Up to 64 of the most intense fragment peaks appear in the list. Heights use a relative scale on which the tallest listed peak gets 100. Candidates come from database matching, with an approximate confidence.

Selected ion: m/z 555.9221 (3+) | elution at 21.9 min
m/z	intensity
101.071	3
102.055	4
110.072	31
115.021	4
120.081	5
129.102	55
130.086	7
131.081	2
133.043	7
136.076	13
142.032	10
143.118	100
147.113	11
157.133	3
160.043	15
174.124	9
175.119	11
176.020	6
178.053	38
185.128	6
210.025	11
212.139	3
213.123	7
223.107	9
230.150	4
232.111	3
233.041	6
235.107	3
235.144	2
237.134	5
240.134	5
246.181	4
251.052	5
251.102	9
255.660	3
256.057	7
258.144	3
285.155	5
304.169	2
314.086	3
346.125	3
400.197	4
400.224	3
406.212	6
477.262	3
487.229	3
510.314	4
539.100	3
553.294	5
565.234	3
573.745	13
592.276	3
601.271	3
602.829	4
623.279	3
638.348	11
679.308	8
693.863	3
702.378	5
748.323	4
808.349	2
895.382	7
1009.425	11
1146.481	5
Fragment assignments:
- y1, 147.11
- y2, 246.18
- y3, 406.21
- y5, 592.28
- y6, 679.31
- y7, 808.35
- y8, 895.38
- y9, 1009.43
- y10, 1146.48
- y10++, 573.75
- y11++, 623.28
- y13++, 748.32
- b2, 258.14
- y1-H2O, 129.10
- y1-NH3, 130.09
- y10-NH3++, 565.23
- b2-H2O, 240.13
- a1, 143.12
- a2, 230.15
- internal-SY-CO, 223.11
- internal-VH, 237.13
- internal-SY, 251.10
- internal-YVH, 400.20
- internal-SYVH, 487.23
- immonium E, 102.06
- immonium H, 110.07
- immonium C(cam), 133.04
- immonium Y, 136.08
Putative IDs:
#1 (cam)-ISYVHNSESGEC(cam)VK [90%]
PTMs: carbamidomethylation on the N-terminus and carbamidomethylation on C12; Formula: C69H108N20O26S; Calculated monoisotopic mass: 1664.7464 Da; Matched intensity: 60%; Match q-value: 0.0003; Precursor neutral mass: 1664.744 Da; Residues whose order the peaks leave open: G10-E11

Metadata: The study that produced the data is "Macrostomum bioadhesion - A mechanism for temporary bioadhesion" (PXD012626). Sample species: Macrostomum lignano. Conditions of this sample: strain: DV1; material: adhesive footprints. Proteins were digested with trypsin. Data were collected with HCD fragmentation on Q Exactive.